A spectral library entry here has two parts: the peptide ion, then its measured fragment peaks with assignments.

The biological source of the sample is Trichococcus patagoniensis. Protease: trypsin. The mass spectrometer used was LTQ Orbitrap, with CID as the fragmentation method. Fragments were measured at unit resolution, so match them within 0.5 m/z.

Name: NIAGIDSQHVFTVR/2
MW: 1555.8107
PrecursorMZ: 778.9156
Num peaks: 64
228.20 3
299.05 6 b3
356.16 4 b4
357.08 3
375.28 9 y3
424.10 5
441.14 4 a5
452.07 6 b5-NH3
469.16 7 b5
487.61 6
522.22 37 y4
544.90 3 y9++
584.03 6 b6
601.34 7 y10++
608.03 3
620.81 4
621.44 17 y5
629.85 29 y11++
630.52 10
631.40 3
656.25 7
657.08 4
665.31 100 y12++
665.95 36
670.89 3
722.09 11 y13++
727.00 16
758.26 29 y6
759.31 4 y6 M+1
761.40 19
769.73 18 p-H2O++
770.41 30
808.15 3
849.74 4
886.47 7 y7
908.16 3
935.04 4
936.27 15 b9
937.11 6 b9 M+1
973.42 32 y8
974.58 7 y8 M+1
985.33 9
1007.23 3
1017.56 4
1018.44 5 b10-NH3
1020.99 4
1035.34 39 b10
1036.36 13 b10 M+1
1070.46 4 y9-H2O
1088.37 69 y9
1089.47 16 y9 M+1
1182.29 19 b11
1183.41 9 b11 M+1
1201.39 7 y10
1202.40 3 y10 M+1
1258.56 35 y11
1259.57 11 y11 M+1
1283.47 4 b12
1329.57 27 y12
1330.46 12 y12 M+1
1364.58 7 b13-H2O
1365.57 5
1382.48 13 b13
1383.67 4 b13 M+1
Match confidence: 99%

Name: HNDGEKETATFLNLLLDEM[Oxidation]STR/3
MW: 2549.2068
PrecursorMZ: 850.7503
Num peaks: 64
491.26 9
510.39 21
524.43 8
589.29 7
604.89 8
621.38 14
639.08 25 y5
649.55 10
663.59 10
672.12 13 b12++
697.31 15
720.29 11
721.34 7
728.23 8
729.43 20 b13++
754.18 87 y6
755.40 15
763.25 13
768.39 13
771.96 13
774.63 7
776.82 31 b14-H2O++
777.46 17
785.82 81 b14++
786.50 8
803.20 10
804.37 10
807.33 12
819.41 7
823.98 14
824.81 14
828.18 17
829.81 24
832.37 10
833.64 62
834.25 30
839.41 13
842.33 10 b15++
867.20 92 y7
868.32 23 y7 M+1
881.78 12
889.20 16
890.19 19
898.71 30 b16++
899.54 20
941.27 18
947.61 16
956.35 77 b17++
957.23 9
980.29 100 y8
981.52 11
1018.53 8
1092.31 13 y19++
1093.42 14 y9
1094.53 42 b19++
1137.62 8
1138.45 7
1179.78 9
1188.34 21 b21++
1206.95 15 y21++
1207.71 15
1208.71 8
1217.87 7
1320.54 9 y11
Match confidence: 99%